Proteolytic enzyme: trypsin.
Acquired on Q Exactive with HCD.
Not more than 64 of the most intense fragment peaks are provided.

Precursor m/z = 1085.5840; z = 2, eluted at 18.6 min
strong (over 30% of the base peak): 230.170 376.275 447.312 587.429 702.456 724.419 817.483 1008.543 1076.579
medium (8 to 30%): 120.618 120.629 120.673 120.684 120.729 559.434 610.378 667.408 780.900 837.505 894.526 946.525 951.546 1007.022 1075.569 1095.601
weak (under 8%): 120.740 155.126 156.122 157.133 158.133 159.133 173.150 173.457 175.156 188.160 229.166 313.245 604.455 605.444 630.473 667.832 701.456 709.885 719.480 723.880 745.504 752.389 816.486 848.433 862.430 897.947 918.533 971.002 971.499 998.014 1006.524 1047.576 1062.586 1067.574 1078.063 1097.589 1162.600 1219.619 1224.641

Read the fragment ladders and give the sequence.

Precursor (2+) at m/z 1085.5840: neutral mass 2169.153 Da.

y-ion series, C-terminus onward, starting at 19.018 (water plus a proton):
y1 376.275: +357.257 = K(+229.16)
y2 447.312: +71.037 = A
y3 610.378: +163.066 = Y
y? 724.419: +114.041 = tentatively N, or G + G
y? 837.505: +113.086 = L/I
y? 894.526: +57.021 = G
y? 951.546: +57.020 = G
y? 1095.601: +144.055 = maybe G + S; order not shown
y? 1224.641: +129.040 = E
Taking the last y ion from MH+ leaves 945.52 = an unresolved gap

b series, read from the N-terminus, starting from a proton (1.007):
b1 587.429: +586.422 = K(+229.16) with the terminal +229.16
b2 702.456: +115.027 = D
b3 817.483: +115.027 = D
b4 946.525: +129.042 = E
b5 1075.569: +129.044 = E
b6 1162.600: +87.031 = S
b7 1219.619: +57.019 = G

The steps fix (+229.16)-K(+229.16)DDEESGGGL<114.041>YAK(+229.16), where a mass stands for residues that they leave open. L stands for leucine or isoleucine, which have the same mass.

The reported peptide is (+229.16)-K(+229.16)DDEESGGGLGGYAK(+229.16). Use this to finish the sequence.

114.041 = GG (calculated 114.043)
The peptide's calculated mass is 2169.152 Da.

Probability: 99%
What each peak is:
230.17 tag ion
376.28 y1
447.31 y2
559.43 a1
587.43 b1
610.38 y3
702.46 b2
723.88 b10++
724.42 y5
752.39 b11++
780.90 b12++
817.48 b3
837.51 y6
862.43 b13++
894.53 y7
897.95 b14++
918.53 a4
946.53 b4
951.55 y8
1047.58 a5
1075.57 b5
1076.58 precursor-H2O++
1095.60 y10
1162.60 b6
1219.62 b7
1224.64 y11